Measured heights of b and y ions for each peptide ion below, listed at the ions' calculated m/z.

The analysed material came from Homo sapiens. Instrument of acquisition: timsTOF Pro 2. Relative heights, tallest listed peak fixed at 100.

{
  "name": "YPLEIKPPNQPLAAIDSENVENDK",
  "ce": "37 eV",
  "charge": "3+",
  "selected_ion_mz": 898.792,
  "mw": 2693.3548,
  "msms": [[374.207, 60, "b3"], [503.250, 35, "b4"], [526.792, 96, "b9(2+)"], [590.822, 62, "b10(2+)"], [604.294, 100, "y5"], [695.890, 34, "b12(2+)"], [718.337, 34, "y6"], [731.409, 55, "b13(2+)"], [757.870, 47, "y14(2+)"], [823.469, 62, "b15(2+)"], [847.379, 52, "y7"], [880.983, 70, "b16(2+)"], [934.411, 47, "y8"], [975.974, 6, "y18(2+)"], [1040.021, 55, "y19(2+)"], [1049.438, 48, "y9"], [1096.563, 65, "y20(2+)"], [1161.085, 63, "y21(2+)"], [1162.522, 54, "y10"], [1217.627, 39, "y22(2+)"], [1233.559, 47, "y11"], [1304.596, 60, "y12"]]
}

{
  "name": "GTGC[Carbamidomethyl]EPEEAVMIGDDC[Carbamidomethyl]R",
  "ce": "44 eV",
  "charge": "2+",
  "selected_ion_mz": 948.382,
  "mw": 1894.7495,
  "msms": [[505.171, 52, "b5"], [565.203, 100, "y4"], [622.225, 64, "y5"], [731.266, 52, "b7"], [1036.455, 34, "y9"], [1274.539, 41, "b12"]]
}

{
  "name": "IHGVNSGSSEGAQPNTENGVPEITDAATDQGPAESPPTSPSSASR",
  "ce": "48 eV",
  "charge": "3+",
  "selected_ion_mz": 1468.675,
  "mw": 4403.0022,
  "msms": [[521.283, 52, "b5"], [968.443, 57, "b10"], [986.490, 47, "y10"], [1065.483, 100, "y22(2+)"], [1096.502, 72, "b12"], [1224.560, 70, "b13"], [1235.072, 11, "y25(2+)"], [1281.589, 61, "b26(2+)"], [1284.607, 74, "y26(2+)"]]
}

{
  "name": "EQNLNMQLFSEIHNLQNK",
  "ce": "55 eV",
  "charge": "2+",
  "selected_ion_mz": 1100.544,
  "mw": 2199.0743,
  "msms": [[261.156, 51, "y2"], [372.151, 37, "b3"], [389.214, 100, "y3"], [502.298, 46, "y4"], [599.278, 46, "b5"], [616.341, 18, "y5"], [730.319, 31, "b6"], [753.400, 51, "y6"], [858.377, 12, "b7"], [866.484, 41, "y7"], [971.461, 58, "b8"], [1082.559, 10, "y9"], [1229.627, 53, "y10"], [1342.711, 36, "y11"]]
}

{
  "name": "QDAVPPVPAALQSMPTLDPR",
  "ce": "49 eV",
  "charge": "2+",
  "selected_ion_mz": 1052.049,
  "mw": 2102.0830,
  "msms": [[244.093, 97, "b2"], [272.172, 74, "y2"], [315.130, 86, "b3"], [387.199, 50, "y3"], [414.198, 100, "b4"], [698.383, 50, "y6"], [707.372, 68, "b7"], [829.424, 31, "y7"], [1187.642, 22, "b12"], [1396.725, 21, "y13"], [1592.846, 49, "y15"]]
}

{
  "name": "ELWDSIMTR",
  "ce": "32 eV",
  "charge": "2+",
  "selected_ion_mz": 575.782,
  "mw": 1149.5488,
  "msms": [[276.167, 12, "y2"], [407.207, 19, "y3"], [520.291, 18, "y4"], [544.240, 13, "b4"], [607.323, 63, "y5"], [631.272, 6, "b5"], [722.350, 100, "y6"], [908.429, 69, "y7"], [1021.514, 18, "y8"]]
}